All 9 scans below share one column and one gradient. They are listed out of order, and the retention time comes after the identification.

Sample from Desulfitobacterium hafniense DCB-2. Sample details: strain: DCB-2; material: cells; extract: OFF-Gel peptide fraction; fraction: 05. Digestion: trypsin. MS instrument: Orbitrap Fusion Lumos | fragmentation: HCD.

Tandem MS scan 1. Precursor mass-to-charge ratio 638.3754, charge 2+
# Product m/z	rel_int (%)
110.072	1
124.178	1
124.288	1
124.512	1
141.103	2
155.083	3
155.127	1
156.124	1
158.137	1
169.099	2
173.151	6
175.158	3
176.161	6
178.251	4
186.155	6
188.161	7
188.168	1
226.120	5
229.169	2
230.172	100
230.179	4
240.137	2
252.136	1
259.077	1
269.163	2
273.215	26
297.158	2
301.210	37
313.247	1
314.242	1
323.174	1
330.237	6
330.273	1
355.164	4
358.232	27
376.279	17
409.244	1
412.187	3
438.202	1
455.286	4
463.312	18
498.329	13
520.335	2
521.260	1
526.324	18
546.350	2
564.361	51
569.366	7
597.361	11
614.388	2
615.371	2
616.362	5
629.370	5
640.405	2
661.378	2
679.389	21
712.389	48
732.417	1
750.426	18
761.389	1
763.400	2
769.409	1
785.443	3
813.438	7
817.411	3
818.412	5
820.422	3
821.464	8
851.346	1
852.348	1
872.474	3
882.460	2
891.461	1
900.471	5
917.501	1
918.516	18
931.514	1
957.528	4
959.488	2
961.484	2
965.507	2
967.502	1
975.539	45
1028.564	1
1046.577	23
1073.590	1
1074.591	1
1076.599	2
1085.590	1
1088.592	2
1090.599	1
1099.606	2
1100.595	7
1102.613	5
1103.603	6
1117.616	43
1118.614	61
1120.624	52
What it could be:
* (tmt)-AGPAADTSK(tmt): 0.99
Annotation:
141.103,internal-PA-CO
155.083,internal-GP
169.099,internal-PA
226.120,internal-GPA
230.172,intact tag
240.137,internal-PAA
273.215,a1
297.158,internal-GPAA
301.210,b1
330.237,a2
355.164,internal-PAAD
358.232,b2
376.279,y1
455.286,b3
463.312,y2
498.329,a4
526.324,b4
546.350,y3-H2O
564.361,y3
569.366,a5
597.361,b5
629.370,precursor-H2O^2
661.378,y4-H2O
679.389,y4
712.389,b6
732.417,y5-H2O
750.426,y5
785.443,a7
813.438,b7
821.464,y6
872.474,a8
882.460,b8-H2O
900.471,b8
918.516,y7
957.528,y8-H2O
975.539,y8
RT: 52.7 min

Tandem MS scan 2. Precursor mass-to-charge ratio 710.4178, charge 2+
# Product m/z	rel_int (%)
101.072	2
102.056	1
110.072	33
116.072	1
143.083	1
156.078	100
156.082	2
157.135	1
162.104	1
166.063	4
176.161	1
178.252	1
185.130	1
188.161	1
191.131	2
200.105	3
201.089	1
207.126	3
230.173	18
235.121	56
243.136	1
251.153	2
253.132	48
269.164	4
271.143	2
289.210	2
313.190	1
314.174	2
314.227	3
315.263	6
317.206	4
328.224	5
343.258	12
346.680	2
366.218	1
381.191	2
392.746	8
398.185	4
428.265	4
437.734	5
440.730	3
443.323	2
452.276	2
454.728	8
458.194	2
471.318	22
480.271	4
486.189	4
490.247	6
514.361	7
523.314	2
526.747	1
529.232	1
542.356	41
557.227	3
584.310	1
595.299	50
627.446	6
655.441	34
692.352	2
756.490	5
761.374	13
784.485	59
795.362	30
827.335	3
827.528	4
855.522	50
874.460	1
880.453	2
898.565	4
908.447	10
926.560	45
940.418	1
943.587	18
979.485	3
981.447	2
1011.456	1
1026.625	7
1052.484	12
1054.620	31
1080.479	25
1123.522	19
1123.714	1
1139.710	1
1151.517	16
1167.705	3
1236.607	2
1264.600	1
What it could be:
* (tmt)-IQAIEAAQLPH: 0.99
Annotation:
101.072,imm. Q
102.056,imm. E
110.072,imm. H
143.083,internal-AA
156.078,y1
157.135,internal-AI-CO
185.130,internal-AI
200.105,internal-QA
201.089,internal-EA
230.173,intact tag
235.121,y2-H2O
243.136,internal-IE
253.132,y2
271.143,internal-AAQ
313.190,internal-QAI
314.174,internal-AIE
315.263,a1
343.258,b1
366.218,y3
443.323,a2
471.318,b2
514.361,a3
542.356,b3
627.446,a4
655.441,b4
756.490,a5
784.485,b5
827.528,a6
855.522,b6
898.565,a7
926.560,b7
1026.625,a8
1054.620,b8
1139.710,a9
1167.705,b9
RT: 90.2 min

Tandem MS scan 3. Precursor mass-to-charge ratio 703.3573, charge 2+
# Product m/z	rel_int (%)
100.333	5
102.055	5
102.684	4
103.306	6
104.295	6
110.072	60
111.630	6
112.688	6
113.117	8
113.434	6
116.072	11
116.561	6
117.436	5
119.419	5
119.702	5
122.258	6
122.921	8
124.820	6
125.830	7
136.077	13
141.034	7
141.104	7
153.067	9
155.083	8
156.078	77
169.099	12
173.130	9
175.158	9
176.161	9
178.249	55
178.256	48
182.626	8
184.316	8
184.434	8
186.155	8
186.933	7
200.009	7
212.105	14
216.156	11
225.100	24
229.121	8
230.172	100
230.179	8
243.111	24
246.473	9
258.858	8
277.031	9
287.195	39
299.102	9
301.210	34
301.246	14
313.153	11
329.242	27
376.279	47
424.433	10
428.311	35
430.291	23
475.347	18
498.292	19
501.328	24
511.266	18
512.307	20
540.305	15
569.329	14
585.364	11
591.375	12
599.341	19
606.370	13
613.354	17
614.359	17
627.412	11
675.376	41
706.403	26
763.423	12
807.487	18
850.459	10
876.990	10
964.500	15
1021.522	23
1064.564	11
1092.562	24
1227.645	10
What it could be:
* (tmt)-VVYDGSNGAASH: 0.99
Annotation:
110.072,imm. H
136.077,imm. Y
156.078,y1
225.100,y2-H2O
230.172,intact tag
243.111,y2
301.246,a1
329.242,b1
428.311,b2
591.375,b3
706.403,b4
763.423,b5
850.459,b6
964.500,b7
1021.522,b8
1064.564,a9
1092.562,b9
RT: 58.8 min

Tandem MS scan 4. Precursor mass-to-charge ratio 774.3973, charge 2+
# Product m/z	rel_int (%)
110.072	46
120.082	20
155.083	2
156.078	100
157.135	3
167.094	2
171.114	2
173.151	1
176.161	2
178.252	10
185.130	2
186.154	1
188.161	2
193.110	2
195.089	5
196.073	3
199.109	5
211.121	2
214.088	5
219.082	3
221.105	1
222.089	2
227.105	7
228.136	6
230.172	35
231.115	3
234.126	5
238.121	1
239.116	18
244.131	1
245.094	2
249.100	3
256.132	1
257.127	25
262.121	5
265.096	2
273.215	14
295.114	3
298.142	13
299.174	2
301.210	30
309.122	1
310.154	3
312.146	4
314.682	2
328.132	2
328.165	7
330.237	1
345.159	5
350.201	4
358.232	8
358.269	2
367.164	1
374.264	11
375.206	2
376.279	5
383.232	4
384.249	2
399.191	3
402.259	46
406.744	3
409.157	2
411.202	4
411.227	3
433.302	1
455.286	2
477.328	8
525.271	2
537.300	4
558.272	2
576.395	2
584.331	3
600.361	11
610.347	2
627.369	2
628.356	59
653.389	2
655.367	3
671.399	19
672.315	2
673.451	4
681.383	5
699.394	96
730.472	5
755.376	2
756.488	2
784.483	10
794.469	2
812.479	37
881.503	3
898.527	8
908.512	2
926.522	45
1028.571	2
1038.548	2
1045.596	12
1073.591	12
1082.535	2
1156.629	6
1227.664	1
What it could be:
* (tmt)-ATPEAINFM(ox)ATH: 0.99
Annotation:
110.072,imm. H
120.082,imm. F
156.078,y1
157.135,internal-AI-CO
171.114,internal-TP-CO
185.130,internal-AI
199.109,internal-TP
219.082,internal-M(ox)A
227.105,internal-PE
228.136,internal-IN
230.172,intact tag
234.126,internal-NF-CO
239.116,y2-H2O
257.127,y2
262.121,internal-NF
273.215,a1
295.114,internal-FM(ox)
298.142,internal-PEA
299.174,internal-AIN
301.210,b1
310.154,y3-H2O
328.165,y3
374.264,a2
375.206,internal-INF
384.249,b2-H2O
399.191,internal-TPEA
402.259,b2
409.157,internal-NFM(ox)
411.202,y4-CH4SO
411.227,internal-PEAI
525.271,internal-PEAIN
558.272,y5-CH4SO
600.361,a4
610.347,b4-H2O
628.356,b4
671.399,a5
672.315,y6-CH4SO
681.383,b5-H2O
699.394,b5
784.483,a6
794.469,b6-H2O
812.479,b6
898.527,a7
908.512,b7-H2O
926.522,b7
1045.596,a8
1073.591,b8
1082.535,y10-CH4SO
1156.629,b9-CH4SO
1227.664,b10-CH4SO
RT: 78.3 min

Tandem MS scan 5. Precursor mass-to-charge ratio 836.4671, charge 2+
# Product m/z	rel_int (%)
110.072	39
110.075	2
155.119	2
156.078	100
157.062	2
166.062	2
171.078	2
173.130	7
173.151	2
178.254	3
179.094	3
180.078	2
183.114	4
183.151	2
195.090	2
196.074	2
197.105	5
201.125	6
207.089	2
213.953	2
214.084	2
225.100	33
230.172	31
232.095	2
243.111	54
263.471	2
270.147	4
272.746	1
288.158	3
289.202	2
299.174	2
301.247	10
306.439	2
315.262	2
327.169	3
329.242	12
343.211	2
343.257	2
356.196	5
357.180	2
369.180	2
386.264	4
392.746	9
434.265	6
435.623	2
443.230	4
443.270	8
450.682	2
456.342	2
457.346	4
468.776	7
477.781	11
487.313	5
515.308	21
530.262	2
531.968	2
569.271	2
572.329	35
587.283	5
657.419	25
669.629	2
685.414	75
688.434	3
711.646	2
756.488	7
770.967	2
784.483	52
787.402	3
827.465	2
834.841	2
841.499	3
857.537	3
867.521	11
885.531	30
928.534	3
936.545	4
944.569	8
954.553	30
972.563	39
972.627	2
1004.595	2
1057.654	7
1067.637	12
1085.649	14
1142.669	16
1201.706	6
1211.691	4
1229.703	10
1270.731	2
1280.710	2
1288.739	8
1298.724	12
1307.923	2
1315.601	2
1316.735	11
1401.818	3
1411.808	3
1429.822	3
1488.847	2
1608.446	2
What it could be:
* (tmt)-VGEGIVTSIGSSLSH: 0.99
Annotation:
110.072,imm. H
156.078,y1
173.130,internal-VT-CO
183.114,internal-VT-H2O
201.125,internal-VT
214.084,internal-GSS-H2O
225.100,y2-H2O
230.172,intact tag
232.095,internal-GSS
243.111,y2
270.147,internal-VTS-H2O
288.158,internal-VTS
301.247,a1
329.242,b1
356.196,y3
357.180,internal-GEGI
386.264,b2
443.230,y4
487.313,a3
515.308,b3
530.262,y5
569.271,y6-H2O
572.329,b4
587.283,y6
657.419,a5
685.414,b5
756.488,a6
784.483,b6
787.402,y8
827.465,precursor-H2O^2
857.537,a7
867.521,b7-H2O
885.531,b7
944.569,a8
954.553,b8-H2O
972.563,b8
1057.654,a9
1067.637,b9-H2O
1085.649,b9
1142.669,b10
1201.706,a11
1211.691,b11-H2O
1229.703,b11
1288.739,a12
1298.724,b12-H2O
1316.735,b12
1401.818,a13
1411.808,b13-H2O
1429.822,b13
RT: 98.1 min

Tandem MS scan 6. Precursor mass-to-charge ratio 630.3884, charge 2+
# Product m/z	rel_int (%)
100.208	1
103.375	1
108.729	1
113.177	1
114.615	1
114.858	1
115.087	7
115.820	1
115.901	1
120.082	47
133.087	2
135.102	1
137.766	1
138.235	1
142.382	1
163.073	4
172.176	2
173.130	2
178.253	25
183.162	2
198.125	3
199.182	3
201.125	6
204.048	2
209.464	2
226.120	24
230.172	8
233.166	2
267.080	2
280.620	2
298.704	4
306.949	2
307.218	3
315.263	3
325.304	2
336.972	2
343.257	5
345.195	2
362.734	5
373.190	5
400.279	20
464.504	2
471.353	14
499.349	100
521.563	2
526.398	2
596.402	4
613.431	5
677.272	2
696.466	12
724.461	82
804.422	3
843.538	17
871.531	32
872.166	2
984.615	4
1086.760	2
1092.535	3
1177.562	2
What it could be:
* (tmt)-LGVPQFLLSG: 0.99
Annotation:
120.082,imm. F
163.073,y2
173.130,internal-LS-CO
198.125,internal-PQ-CO
201.125,internal-LS
226.120,internal-PQ
230.172,intact tag
315.263,a1
343.257,b1
373.190,internal-PQF
400.279,b2
471.353,a3
499.349,b3
596.402,b4
696.466,a5
724.461,b5
843.538,a6
871.531,b6
984.615,b7
RT: 123.5 min

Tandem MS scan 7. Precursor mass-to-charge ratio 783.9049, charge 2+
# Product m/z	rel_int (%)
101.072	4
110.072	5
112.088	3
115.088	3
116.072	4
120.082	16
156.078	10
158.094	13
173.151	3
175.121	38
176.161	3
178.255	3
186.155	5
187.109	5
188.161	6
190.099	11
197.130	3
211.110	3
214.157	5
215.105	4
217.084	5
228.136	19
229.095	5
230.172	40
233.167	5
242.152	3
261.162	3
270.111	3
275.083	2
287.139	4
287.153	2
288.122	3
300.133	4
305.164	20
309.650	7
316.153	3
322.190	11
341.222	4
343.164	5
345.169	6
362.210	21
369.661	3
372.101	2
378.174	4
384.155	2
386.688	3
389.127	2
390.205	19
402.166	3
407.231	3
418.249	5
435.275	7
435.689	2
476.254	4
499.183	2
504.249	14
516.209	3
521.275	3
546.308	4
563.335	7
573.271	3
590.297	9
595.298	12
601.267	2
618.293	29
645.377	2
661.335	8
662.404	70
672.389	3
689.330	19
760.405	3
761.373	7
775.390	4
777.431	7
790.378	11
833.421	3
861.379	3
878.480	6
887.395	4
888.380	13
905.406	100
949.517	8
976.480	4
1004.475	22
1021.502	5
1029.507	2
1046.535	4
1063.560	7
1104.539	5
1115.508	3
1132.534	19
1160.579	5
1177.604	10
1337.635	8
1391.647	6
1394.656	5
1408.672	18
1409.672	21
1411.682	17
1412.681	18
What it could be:
* (tmt)-C(cam)NNATDVQIFR: 0.99
Annotation:
101.072,imm. Q
112.088,imm. R-NH3
120.082,imm. F
158.094,y1-NH3
175.121,y1
187.109,internal-DV-CO
214.157,internal-QI-CO
215.105,internal-DV
217.084,internal-TD
228.136,internal-VQ
229.095,internal-NN
230.172,intact tag
233.167,internal-IF-CO
242.152,internal-QI
261.162,internal-IF
270.111,internal-ATD-H2O
287.139,internal-NAT
288.122,internal-ATD
300.133,internal-NNA
305.164,y2-NH3
316.153,internal-TDV
322.190,y2
341.222,internal-VQI
343.164,internal-DVQ
362.210,a1
390.205,b1
402.166,internal-NATD
418.249,y3-NH3
435.275,y3
476.254,a2
504.249,b2
546.308,y4-NH3
563.335,y4
590.297,a3
601.267,b3-NH3
618.293,b3
645.377,y5-NH3
661.335,a4
662.404,y5
689.330,b4
760.405,y6-NH3
775.390,precursor-NH3^2
777.431,y6
790.378,b5
878.480,y7
887.395,b6-H2O
888.380,b6-NH3
905.406,b6
949.517,y8
976.480,a7
1004.475,b7
1046.535,y9-NH3
1063.560,y9
1104.539,a8
1115.508,b8-NH3
1132.534,b8
1160.579,y10-NH3
1177.604,y10
RT: 76.7 min

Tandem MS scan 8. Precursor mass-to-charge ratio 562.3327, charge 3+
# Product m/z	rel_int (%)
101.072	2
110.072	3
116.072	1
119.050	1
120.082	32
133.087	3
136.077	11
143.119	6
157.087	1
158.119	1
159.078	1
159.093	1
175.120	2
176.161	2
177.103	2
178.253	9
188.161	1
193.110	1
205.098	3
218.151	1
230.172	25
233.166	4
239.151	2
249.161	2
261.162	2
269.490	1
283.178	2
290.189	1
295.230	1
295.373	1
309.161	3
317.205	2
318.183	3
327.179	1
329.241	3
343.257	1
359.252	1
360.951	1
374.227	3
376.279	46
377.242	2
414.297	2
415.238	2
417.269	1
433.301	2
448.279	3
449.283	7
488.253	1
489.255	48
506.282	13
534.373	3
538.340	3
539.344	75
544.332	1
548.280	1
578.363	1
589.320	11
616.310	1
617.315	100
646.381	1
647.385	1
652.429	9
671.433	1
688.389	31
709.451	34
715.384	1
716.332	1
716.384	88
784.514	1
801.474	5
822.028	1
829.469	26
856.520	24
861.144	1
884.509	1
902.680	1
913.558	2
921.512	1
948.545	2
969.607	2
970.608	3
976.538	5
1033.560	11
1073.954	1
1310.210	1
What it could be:
* (tmt)-SGDQVIFGIYK(tmt): 0.99
Annotation:
101.072,imm. Q
120.082,imm. F
136.077,imm. Y
177.103,internal-FG-CO
205.098,internal-FG
230.172,intact tag
233.166,internal-IF-CO
261.162,internal-IF
317.205,b1
318.183,internal-IFG
359.252,y1-NH3
374.227,b2
376.279,y1
489.255,b3
539.344,y2
589.320,a4
617.315,b4
647.385,y9-H2O^2
652.429,y3
688.389,a5
709.451,y4
716.384,b5
801.474,a6
829.469,b6
856.520,y5
948.545,a7
969.607,y6
976.538,b7
1033.560,b8
RT: 99.1 min

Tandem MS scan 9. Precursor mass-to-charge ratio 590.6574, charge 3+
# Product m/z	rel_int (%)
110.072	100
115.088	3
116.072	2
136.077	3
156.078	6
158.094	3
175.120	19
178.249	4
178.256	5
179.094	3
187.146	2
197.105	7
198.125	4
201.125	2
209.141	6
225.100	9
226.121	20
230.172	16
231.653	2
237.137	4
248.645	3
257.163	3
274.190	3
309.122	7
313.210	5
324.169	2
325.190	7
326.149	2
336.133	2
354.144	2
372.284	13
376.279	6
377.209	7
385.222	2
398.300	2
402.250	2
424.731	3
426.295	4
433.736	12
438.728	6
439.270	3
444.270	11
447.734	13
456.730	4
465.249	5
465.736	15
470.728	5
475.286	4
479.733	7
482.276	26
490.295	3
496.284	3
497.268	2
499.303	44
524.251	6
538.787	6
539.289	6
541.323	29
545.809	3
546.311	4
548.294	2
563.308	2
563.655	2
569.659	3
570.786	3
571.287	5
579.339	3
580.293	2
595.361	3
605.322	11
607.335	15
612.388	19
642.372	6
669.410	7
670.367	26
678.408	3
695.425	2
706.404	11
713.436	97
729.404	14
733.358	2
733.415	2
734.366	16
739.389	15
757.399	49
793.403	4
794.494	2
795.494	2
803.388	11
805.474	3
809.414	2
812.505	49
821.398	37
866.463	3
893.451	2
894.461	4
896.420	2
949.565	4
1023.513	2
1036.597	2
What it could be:
* (tmt)-M(ox)IDESHVTLPQVR: 0.99
Annotation:
110.072,imm. H
158.094,y1-NH3
175.120,y1
197.105,internal-SH-CO
198.125,internal-PQ-CO
201.125,internal-VT
209.141,internal-HV-CO
225.100,internal-SH
226.121,internal-PQ
230.172,intact tag
237.137,internal-HV
257.163,y2-NH3
274.190,y2
324.169,internal-SHV
325.190,internal-PQV
336.133,internal-ESH-H2O
354.144,internal-ESH
377.209,b1
385.222,y3-NH3
402.250,y3
426.295,b2-CH4SO
470.728,b6-H2O^2
475.286,y8^2
479.733,b6^2
482.276,y4-NH3
490.295,b2
499.303,y4
541.323,b3-CH4SO
570.786,b8-H2O^2
595.361,y5-NH3
605.322,b3
612.388,y5
670.367,b4-CH4SO
695.425,y6-H2O
713.436,y6
734.366,b4
757.399,b5-CH4SO
793.403,a5
794.494,y7-H2O
803.388,b5-H2O
812.505,y7
821.398,b5
894.461,b6-CH4SO
949.565,y8
1036.597,y9
RT: 75.8 min